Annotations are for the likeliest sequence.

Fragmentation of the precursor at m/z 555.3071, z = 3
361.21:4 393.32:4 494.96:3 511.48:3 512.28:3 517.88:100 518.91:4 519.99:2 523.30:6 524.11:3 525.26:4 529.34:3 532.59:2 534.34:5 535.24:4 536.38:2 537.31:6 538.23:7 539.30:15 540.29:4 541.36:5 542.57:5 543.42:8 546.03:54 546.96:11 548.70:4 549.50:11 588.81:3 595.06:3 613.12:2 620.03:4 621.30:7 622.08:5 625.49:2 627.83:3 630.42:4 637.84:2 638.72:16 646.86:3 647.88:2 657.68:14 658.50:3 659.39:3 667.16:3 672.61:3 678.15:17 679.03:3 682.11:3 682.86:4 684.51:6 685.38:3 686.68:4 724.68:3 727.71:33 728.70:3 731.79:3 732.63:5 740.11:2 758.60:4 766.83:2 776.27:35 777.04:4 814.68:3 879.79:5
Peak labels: 543.42 = y5, 678.15 = y12++, 727.71 = y13++, 776.27 = y14++, 517.88 = y14+++, 549.50 = prec-H2O+++
ID: IPVIDLLDLESSHGR
Match probability: 0.98
PTMs: none | Theoretical neutral mass: 1662.8941 Da | Bonds covered: 4 of 14 | Observed mass: 1662.899 Da

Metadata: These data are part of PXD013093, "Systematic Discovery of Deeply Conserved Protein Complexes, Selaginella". Sampled organism(s): Selaginella moellendorffii. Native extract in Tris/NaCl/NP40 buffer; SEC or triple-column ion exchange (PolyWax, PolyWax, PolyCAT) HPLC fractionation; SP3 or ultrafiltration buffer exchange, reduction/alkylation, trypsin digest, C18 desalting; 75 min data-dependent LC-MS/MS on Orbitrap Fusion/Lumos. Recorded for this sample: run type: fraction series; material: green tissue; extract: native protein extract, size exclusion chromatography; fraction: SEC fraction 23. The digest was prepared with trypsin. Mass spectrometer used: Orbitrap Fusion Lumos. MS2 resolution: low (0.5 m/z tolerance).